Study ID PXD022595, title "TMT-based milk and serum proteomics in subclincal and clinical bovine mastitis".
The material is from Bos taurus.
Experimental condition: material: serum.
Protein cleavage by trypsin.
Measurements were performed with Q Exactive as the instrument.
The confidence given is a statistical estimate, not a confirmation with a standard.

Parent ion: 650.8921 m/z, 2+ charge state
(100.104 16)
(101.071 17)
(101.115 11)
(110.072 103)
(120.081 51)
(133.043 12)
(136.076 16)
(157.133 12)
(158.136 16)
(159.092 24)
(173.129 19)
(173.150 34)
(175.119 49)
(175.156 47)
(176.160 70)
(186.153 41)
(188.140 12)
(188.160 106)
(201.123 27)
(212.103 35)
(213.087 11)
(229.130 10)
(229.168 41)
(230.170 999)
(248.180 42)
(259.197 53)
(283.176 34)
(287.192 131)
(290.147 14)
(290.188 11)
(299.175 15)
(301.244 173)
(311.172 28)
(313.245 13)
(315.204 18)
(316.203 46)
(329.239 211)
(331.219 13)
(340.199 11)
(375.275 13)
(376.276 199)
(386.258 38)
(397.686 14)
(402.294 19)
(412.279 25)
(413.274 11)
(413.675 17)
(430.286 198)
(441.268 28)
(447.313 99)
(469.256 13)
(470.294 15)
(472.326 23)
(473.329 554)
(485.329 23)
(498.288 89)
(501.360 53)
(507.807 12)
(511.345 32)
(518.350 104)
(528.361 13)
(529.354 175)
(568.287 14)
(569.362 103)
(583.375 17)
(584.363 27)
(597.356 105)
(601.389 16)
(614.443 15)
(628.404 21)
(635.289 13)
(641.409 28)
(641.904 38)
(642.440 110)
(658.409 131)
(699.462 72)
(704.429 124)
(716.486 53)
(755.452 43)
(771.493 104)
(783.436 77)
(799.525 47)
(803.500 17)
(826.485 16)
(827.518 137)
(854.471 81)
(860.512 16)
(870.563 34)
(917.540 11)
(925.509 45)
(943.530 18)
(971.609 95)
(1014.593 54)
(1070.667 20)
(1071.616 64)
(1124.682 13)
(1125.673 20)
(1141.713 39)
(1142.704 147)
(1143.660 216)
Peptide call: (+229.16)-GPGGVWAAK(+229.16)
Confidence: 0.99
PTMs: a TMT 6/10/11-plex tag on the N-terminus and a TMT 6/10/11-plex tag on K9 | Molecular formula: C55[13C]8H99N13[15N]2O14 | Theoretical neutral mass: 1299.7705 Da | Precursor error: -0.7 ppm | Share of listed intensity explained: 41% | Source protein: Serum amyloid A-4 protein (SAA4, Q32L76) | Neutral mass: 1299.770 Da
Fragment matches:
imm. W 159.092
int. PGG 212.103
tag ion 230.170
a1 259.197
b1 287.192
int. PGGV 311.172
y1 376.276
a3 413.274
y2-17 430.286
b3 441.268
y2 447.313
a4 470.294
b4 498.288
y3 518.350
int. PGGVWA 568.287
a5 569.362
b5 597.356
y4 704.429
b6 783.436
y5 803.500
b7 854.471
y6 860.512
y7 917.540
b8 925.509
y8 1014.593